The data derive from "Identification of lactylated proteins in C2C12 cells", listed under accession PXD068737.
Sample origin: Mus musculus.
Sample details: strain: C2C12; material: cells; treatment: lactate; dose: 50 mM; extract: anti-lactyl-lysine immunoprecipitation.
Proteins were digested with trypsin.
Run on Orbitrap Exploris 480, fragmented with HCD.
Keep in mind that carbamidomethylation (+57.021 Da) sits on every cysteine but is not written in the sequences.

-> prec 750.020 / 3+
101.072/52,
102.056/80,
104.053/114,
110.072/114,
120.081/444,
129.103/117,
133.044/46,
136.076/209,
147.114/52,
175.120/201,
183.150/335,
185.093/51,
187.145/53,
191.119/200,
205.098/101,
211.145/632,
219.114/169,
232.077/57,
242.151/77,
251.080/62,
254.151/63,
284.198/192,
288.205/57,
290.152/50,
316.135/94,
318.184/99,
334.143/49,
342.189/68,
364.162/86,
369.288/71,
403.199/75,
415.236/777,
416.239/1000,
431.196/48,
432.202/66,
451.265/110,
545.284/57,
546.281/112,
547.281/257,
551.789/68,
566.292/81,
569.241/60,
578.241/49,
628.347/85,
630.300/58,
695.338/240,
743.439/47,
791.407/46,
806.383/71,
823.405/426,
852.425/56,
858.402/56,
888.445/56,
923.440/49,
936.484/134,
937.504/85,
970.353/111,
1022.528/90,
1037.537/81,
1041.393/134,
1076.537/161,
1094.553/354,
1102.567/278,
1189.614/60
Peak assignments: y1 (175.12) | y2 (288.21) | y3 (451.27) | y4 (566.29) | y5 (695.34) | y6 (823.41) | y7 (936.48) | y8 (1037.54) | y9 (1094.55) | b2 (219.11) | b3 (290.15) | b8 (970.35) | b9 (1041.39) | y6-NH3 (806.38) | y6-H2O^2+ (403.20) | y9-H2O (1076.54) | y10-H2O (1189.61) | a2 (191.12) | internal-AIG (242.15) | Q immonium (101.07) | E immonium (102.06) | F immonium (120.08) | C(cam) immonium (133.04) | Y immonium (136.08)
Possible identities:
1. AFACFDEEAIGTIQEDYLR | probable, 90%
PTMs: only the fixed ones; Theoretical neutral mass: 2247.0154 Da; Matched intensity: 38%; Bond coverage: 13 of 18; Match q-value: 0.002